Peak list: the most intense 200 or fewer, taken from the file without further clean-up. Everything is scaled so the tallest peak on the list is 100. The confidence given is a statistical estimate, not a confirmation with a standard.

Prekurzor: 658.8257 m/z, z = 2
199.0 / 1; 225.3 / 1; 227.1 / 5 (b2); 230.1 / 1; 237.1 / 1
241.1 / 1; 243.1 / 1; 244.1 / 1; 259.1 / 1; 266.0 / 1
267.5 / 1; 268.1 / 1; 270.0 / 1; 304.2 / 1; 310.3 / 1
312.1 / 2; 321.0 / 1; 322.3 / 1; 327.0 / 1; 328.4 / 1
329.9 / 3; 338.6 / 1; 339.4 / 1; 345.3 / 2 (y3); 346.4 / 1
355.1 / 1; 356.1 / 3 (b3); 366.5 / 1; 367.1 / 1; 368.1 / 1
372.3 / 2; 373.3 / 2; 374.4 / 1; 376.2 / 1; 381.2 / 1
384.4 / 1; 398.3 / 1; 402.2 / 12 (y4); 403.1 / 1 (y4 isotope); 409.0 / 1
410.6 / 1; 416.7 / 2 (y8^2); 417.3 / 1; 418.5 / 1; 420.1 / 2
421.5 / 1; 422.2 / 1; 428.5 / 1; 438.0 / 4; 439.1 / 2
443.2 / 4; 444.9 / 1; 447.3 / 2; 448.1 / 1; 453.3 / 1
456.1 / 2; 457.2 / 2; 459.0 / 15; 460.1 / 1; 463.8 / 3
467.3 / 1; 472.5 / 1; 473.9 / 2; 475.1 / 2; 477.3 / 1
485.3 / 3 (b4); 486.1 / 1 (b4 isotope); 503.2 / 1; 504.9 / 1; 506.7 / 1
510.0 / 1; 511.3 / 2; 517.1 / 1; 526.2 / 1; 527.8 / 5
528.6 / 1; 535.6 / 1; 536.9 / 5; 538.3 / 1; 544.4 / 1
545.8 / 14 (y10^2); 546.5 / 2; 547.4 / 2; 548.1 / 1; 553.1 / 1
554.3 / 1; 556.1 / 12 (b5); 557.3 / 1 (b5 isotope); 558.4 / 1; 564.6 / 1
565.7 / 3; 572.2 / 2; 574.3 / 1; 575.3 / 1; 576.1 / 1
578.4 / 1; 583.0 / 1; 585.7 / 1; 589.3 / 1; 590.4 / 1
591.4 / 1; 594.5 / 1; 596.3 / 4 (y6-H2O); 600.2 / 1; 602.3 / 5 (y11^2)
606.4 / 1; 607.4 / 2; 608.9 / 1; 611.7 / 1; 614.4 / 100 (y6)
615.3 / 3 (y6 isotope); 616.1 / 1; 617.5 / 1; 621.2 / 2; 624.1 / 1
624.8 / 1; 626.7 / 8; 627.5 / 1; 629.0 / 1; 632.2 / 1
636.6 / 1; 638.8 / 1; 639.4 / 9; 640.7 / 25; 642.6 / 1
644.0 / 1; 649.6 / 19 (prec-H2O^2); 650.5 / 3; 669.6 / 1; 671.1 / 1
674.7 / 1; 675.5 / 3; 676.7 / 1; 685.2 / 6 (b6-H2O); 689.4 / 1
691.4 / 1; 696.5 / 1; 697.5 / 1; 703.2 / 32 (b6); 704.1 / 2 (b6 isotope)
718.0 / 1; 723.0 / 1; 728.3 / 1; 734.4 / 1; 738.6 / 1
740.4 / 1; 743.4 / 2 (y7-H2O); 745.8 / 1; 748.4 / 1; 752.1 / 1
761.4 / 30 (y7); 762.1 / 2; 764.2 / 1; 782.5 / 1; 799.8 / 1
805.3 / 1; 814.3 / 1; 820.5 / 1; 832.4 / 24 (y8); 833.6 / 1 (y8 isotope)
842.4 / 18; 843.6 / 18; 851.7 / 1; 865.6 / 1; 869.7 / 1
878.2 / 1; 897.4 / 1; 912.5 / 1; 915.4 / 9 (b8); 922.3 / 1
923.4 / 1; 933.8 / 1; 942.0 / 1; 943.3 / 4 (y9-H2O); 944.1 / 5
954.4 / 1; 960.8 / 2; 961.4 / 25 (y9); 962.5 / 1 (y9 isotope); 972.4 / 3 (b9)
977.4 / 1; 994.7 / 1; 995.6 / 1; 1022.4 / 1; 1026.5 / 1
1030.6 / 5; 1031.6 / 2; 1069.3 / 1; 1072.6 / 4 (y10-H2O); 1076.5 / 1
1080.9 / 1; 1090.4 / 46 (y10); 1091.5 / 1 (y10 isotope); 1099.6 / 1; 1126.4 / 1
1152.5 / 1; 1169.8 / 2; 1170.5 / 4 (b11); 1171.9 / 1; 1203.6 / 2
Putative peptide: LLEEAM[+15.9949]PDGPTK (99%)
Formula: C56H93N13O21S
Error: +2.9 ppm
Bonds covered: 9 of 11
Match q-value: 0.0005

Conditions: Species in the dataset: Acetobacterium wieringae and Anaerotignum neopropionicum DSM 3847. Sample conditions: strain: Acetobacterium wieringae strain JM + Anaerotignum neopropionicum DSM 3847; material: cell pellet; treatment: carbon monoxide with 20 mM acetate; medium: basal medium with 1 mM formate, 0.1 g/L yeast extract, 20 mM acetate, CO/N2/CO2 (50:30:20) headspace; time: day 15; extract: SDS lysate, in-gel trypsin digest; fraction: gel slice 3. The peptides result from digestion with trypsin. The peptide ions were fragmented by CID; the mass spectrometer was LTQ Orbitrap. MS2 resolution: low (0.5 m/z tolerance).